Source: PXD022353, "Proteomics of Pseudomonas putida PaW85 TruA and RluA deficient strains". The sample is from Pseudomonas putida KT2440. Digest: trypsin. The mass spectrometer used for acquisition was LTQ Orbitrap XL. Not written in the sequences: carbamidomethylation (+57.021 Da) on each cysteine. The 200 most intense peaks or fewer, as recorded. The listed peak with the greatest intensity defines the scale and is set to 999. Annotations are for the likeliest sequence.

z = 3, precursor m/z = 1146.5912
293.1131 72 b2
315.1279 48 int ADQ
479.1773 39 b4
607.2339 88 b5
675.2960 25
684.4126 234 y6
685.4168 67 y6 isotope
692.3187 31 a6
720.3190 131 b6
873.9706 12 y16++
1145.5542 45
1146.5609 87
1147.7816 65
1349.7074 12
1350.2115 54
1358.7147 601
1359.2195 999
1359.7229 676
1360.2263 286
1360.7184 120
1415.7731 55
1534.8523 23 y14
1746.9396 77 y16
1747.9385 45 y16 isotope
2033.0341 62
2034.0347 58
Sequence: YEADQIGADATLAQLMPDGHLTLTIDPVKGQR
Estimated probability: 60%
Precursor neutral mass: 3436.752 Da